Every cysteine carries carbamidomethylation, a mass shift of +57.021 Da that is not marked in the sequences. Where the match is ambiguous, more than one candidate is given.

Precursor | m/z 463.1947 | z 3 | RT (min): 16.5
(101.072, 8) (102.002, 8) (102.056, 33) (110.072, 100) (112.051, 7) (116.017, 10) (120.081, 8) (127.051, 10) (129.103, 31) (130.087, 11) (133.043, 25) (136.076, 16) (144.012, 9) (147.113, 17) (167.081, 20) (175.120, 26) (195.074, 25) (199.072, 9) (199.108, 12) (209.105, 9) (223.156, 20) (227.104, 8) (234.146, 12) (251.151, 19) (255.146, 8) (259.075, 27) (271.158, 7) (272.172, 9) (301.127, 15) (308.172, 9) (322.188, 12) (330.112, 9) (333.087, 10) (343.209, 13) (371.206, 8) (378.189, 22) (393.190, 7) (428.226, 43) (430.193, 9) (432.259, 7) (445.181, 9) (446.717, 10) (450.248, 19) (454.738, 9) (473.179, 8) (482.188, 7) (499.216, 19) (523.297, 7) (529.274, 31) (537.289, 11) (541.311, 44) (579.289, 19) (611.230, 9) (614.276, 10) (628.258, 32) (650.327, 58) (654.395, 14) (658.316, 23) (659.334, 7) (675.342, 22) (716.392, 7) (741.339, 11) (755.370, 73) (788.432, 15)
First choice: CGDYHPEGEAPR [99%]
Modifications: only the fixed ones; Molecular formula: C57H82N18O21S; Error: +0.0 ppm; Intensity explained: 36%; Backbone bonds with an ion: 9 of 11; Source protein: Apolipoprotein B receptor (APOBR, Q0VD83); Measured neutral mass: 1386.562 Da
Explained peaks:
110.072	imm. H
755.370	y7
102.056	imm. E
529.274	y5
175.120	y1
133.043	a1
658.316	y6
378.189	y7++
136.076	imm. Y
343.209	y3
333.087	b3
446.717	y8++
614.276	y11++
272.172	y2
473.179	internal GDYH
255.146	y2-NH3

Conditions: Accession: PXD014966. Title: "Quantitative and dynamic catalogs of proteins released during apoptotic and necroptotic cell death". Sample from Homo sapiens. Experimental condition: time: 1 h; method: label-free. Digestion enzyme: trypsin. Dissociation method: HCD.